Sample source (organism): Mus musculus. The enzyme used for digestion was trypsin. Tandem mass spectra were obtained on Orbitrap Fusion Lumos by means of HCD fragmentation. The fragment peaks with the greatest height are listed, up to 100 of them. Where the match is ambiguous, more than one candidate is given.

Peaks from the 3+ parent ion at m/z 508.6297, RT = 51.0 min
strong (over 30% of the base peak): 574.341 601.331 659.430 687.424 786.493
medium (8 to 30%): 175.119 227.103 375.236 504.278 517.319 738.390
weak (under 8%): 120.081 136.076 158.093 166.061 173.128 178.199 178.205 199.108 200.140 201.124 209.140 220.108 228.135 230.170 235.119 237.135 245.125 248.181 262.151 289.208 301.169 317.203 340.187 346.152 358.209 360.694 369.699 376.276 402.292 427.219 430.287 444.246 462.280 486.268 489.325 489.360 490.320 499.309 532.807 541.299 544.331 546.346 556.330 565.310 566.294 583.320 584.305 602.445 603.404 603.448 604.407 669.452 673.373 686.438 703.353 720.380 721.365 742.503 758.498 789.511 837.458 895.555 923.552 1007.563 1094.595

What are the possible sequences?
[TMT6plex]-SLSGIVHPELSR (99%)

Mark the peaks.
601.331 = y5, 687.424 = b5, 574.341 = b4, 786.493 = b6, 659.430 = a5, 738.390 = y6, 375.236 = y3, 227.103 = int(PE), 504.278 = y4, 517.319 = b3, 175.119 = y1, 758.498 = a6, 584.305 = y5-NH3, 837.458 = y7, 230.170 = intact tag, 430.287 = b2, 301.169 = y5++, 340.187 = int(PEL), 317.203 = b1, 556.330 = b4-H2O, 583.320 = y5-H2O, 369.699 = y6++, 199.108 = int(PE-CO), 245.125 = y2-NH3, 546.346 = a4, 360.694 = y6-H2O++, 358.209 = y3-NH3, 1094.595 = y10, 235.119 = int(HP), 237.135 = int(VH), 158.093 = y1-NH3, 486.268 = y4-H2O, 262.151 = y2, 720.380 = y6-H2O, 427.219 = int(PELS), 721.365 = y6-NH3, 402.292 = a2, 499.309 = b3-H2O, 462.280 = b7++, 209.140 = int(VH-CO), 201.124 = int(LS), 1007.563 = y9, 289.208 = a1, 923.552 = b7, 489.325 = a3, 895.555 = a7, 173.128 = int(LS-CO)

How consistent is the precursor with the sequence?
Theoretical m/z = 508.6296, thus error = +0.2 ppm.